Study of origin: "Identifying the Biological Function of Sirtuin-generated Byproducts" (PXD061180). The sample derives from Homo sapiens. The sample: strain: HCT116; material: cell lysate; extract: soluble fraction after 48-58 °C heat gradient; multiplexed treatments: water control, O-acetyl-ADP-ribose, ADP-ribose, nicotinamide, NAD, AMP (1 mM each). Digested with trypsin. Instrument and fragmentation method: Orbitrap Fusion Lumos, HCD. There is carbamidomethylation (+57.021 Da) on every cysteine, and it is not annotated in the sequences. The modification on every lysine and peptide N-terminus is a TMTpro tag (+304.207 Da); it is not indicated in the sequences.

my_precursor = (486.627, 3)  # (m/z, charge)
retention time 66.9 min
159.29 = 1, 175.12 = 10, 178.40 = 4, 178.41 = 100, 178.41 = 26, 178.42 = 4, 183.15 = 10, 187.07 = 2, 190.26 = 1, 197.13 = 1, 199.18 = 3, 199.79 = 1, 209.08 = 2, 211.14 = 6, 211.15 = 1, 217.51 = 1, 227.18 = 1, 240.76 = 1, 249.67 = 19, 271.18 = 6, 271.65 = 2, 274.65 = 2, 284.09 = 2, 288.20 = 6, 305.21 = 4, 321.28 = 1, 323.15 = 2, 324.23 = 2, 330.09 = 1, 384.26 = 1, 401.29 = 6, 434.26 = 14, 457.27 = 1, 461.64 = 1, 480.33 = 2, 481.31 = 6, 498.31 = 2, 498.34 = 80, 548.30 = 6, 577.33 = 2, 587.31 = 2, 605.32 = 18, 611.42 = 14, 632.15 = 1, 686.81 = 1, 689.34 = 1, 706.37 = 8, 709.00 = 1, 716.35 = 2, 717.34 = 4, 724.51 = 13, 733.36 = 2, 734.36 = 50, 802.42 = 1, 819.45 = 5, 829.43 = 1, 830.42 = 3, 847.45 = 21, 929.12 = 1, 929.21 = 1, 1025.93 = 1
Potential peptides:
1. ENGELLPILR (99%)
Mods: only the fixed ones
Molecular formula: C59[13C]7H113N15[15N]2O19
Intensity explained: 66%
Cleavages seen: 9 of 9
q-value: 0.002
Protein match: Glutaredoxin-3 (GLRX3, O76003)
Taxon: Homo sapiens
Measured neutral mass: 1456.859 Da
Order not shown by the fragments: none
Marked peaks:
159.29 = 1 (?), 175.12 = 10 (y1), 178.40 = 4 (?), 178.41 = 100 (?), 178.41 = 26 (?), 178.42 = 4 (?), 183.15 = 10 (internal-LP-CO), 187.07 = 2 (internal-GE), 190.26 = 1 (?), 197.13 = 1 (?), 199.18 = 3 (internal-LL-CO), 199.79 = 1 (?), 209.08 = 2 (?), 211.14 = 6 (internal-LP), 211.15 = 1 (?), 217.51 = 1 (?), 227.18 = 1 (internal-LL), 240.76 = 1 (?), 249.67 = 19 (y4 2+), 271.18 = 6 (y2-NH3), 271.65 = 2 (?), 274.65 = 2 (?), 284.09 = 2 (?), 288.20 = 6 (y2), 305.21 = 4 (tag ion), 321.28 = 1 (?), 323.15 = 2 (?), 324.23 = 2 (internal-LLP), 330.09 = 1 (?), 384.26 = 1 (y3-NH3), 401.29 = 6 (y3), 434.26 = 14 (b1), 457.27 = 1 (?), 461.64 = 1 (?), 480.33 = 2 (y4-H2O), 481.31 = 6 (y4-NH3), 498.31 = 2 (?), 498.34 = 80 (y4), 548.30 = 6 (b2), 577.33 = 2 (a3), 587.31 = 2 (b3-H2O), 605.32 = 18 (b3), 611.42 = 14 (y5), 632.15 = 1 (?), 686.81 = 1 (?), 689.34 = 1 (?), 706.37 = 8 (a4), 709.00 = 1 (?), 716.35 = 2 (b4-H2O), 717.34 = 4 (b4-NH3), 724.51 = 13 (y6), 733.36 = 2 (?), 734.36 = 50 (b4), 802.42 = 1 (?), 819.45 = 5 (a5), 829.43 = 1 (b5-H2O), 830.42 = 3 (b5-NH3), 847.45 = 21 (b5), 929.12 = 1 (?), 929.21 = 1 (?), 1025.93 = 1 (?)